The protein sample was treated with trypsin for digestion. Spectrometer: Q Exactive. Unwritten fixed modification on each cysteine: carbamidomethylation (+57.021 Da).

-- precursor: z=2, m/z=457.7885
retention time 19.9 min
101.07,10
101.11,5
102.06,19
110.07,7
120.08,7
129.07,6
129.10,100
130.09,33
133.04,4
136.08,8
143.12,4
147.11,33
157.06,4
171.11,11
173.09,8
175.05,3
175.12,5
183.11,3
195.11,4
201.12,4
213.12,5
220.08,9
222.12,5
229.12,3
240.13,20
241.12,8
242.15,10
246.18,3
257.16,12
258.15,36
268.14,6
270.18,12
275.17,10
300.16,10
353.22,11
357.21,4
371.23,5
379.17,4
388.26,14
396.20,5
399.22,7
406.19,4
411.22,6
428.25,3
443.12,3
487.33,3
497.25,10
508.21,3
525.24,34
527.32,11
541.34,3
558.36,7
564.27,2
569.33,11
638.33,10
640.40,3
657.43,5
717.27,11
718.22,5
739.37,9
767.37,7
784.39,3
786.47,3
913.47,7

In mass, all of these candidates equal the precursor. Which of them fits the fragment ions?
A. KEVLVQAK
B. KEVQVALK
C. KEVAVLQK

KEVAVLQK, candidate C. Ion types: b and y; matched: 6 for A, 6 for B and 12 for C.

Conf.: 0.99
Peaks accounted for: 129.10 -> y1-H2O | 258.15 -> b2 | 147.11 -> y1 | 130.09 -> y1-NH3 | 240.13 -> b2-H2O | 102.06 -> Imm-E | 388.26 -> y3 | 270.18 -> int VAV | 257.16 -> y2-H2O | 527.32 -> b5 | 300.16 -> int EVA | 101.07 -> Imm-Q | 275.17 -> y2 | 241.12 -> b2-NH3 | 399.22 -> int EVAV | 558.36 -> y5 | 411.22 -> b4-NH3 | 657.43 -> y6 | 101.11 -> a1 | 371.23 -> y3-NH3 | 357.21 -> b3 | 786.47 -> y7 | 487.33 -> y4 | 640.40 -> b6 | 541.34 -> y5-NH3 | 428.25 -> b4